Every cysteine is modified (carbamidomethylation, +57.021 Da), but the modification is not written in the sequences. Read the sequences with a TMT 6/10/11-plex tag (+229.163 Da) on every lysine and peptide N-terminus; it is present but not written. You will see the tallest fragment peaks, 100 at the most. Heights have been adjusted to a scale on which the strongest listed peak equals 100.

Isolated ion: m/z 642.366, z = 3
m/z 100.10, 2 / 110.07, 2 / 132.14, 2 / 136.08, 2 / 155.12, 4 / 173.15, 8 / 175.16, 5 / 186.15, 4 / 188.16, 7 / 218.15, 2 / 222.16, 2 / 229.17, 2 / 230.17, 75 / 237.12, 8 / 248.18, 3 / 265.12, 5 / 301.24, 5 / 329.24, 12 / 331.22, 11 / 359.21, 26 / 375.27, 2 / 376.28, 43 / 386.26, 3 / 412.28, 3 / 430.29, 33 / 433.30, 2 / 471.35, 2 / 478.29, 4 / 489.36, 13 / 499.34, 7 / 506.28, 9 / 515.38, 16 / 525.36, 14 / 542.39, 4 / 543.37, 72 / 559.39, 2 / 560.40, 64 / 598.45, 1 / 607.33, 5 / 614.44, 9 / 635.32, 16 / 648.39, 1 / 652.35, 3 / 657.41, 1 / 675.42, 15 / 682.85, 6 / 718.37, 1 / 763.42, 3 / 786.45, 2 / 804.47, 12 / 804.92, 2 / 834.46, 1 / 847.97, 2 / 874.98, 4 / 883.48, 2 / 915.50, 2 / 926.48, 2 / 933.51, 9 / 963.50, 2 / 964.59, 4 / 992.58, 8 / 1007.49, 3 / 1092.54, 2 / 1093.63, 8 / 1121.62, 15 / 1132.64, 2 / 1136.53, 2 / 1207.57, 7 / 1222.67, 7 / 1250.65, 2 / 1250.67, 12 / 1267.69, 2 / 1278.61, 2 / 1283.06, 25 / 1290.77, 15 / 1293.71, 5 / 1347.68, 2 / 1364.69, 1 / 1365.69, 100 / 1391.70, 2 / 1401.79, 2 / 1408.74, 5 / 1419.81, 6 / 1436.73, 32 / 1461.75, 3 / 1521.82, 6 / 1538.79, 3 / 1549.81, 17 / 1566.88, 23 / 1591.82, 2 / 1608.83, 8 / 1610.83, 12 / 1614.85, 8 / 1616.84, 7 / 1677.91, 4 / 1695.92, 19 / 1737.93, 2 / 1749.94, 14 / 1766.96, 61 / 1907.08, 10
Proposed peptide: EFEKEEDAIK
Confidence: 99%
Mods: only the fixed ones
Molecular formula: C78[13C]12H144N15[15N]3O27
Bonds covered: 9 of 9
Measured neutral mass: 1924.076 Da
Residues whose order the peaks leave open: none
Fragment annotation: 230.17: cleaved tag; 331.22: a1; 359.21: b1; 376.28: y1; 471.35: y2-18; 478.29: a2; 489.36: y2; 506.28: b2; 542.39: y3-18; 543.37: y3-17; 560.40: y3; 607.33: a3; 635.32: b3; 657.41: y4-18; 675.42: y4; 763.42: internal FEKE; 786.45: y5-18; 804.47: y5; 915.50: y6-18; 933.51: y6; 964.59: a4; 992.58: b4; 1093.63: a5; 1121.62: b5; 1222.67: a6; 1250.67: b6; 1290.77: y7; 1347.68: b7-18; 1365.69: b7; 1401.79: y8-18; 1408.74: a8; 1419.81: y8; 1436.73: b8; 1521.82: a9; 1549.81: b9; 1566.88: y9

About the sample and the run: The analysed material came from Staphylococcus aureus. Sample conditions: tmt mix: ticagrelor doses and temperatures (2D thermal proteome profiling). Cleavage enzyme: trypsin. Mass spectrometer used: Q Exactive.